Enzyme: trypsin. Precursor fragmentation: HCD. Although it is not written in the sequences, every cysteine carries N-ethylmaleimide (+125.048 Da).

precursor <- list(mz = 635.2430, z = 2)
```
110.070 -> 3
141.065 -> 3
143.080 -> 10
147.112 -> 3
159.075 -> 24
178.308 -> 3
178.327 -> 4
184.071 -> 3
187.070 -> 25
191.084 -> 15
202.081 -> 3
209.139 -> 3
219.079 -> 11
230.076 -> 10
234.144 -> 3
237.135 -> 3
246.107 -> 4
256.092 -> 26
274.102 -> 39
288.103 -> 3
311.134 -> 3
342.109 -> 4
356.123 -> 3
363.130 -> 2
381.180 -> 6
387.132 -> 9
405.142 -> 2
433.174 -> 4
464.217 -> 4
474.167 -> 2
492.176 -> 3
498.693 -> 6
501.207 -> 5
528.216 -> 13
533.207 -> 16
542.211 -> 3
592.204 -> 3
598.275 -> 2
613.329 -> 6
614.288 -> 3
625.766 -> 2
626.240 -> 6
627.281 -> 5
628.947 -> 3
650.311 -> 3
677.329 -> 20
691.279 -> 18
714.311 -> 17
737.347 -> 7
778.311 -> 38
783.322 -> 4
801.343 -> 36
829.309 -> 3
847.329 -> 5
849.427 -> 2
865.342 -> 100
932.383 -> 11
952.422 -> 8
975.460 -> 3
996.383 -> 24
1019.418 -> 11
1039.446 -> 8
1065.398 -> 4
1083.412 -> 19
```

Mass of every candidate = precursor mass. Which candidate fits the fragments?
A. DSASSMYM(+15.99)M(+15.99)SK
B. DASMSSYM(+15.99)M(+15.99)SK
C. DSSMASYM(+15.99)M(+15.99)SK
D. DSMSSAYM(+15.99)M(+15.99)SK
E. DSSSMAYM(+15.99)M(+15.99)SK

The answer is DASMSSYM(+15.99)M(+15.99)SK, option B. Counting the matched b and y ions gives 8 for A, 16 for B, 7 for C, 5 for D and 5 for E.

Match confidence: almost certain, 99%
Peak labels: y1 147.112, a2 159.075, b2 187.070, SM-CO internal 191.084, SM internal 219.079, y2 234.144, a3 246.107, b3-H2O 256.092, b3 274.102, y3 381.180, b4-H2O 387.132, b4 405.142, y7++ 433.174, y4-CH4SO 464.217, b5-H2O 474.167, b5 492.176, y8++ 498.693, y4 528.216, y9-H2O++ 533.207, y9++ 542.211, precursor-H2O++ 626.240, y5-CH4SO 627.281, y5 691.279, y6-CH4SO 714.311, y6 778.311, y7-CH4SO 801.343, y7-H2O 847.329, y7 865.342, y8-CH4SO 932.383, y8 996.383, y9-CH4SO 1019.418, y9-H2O 1065.398, y9 1083.412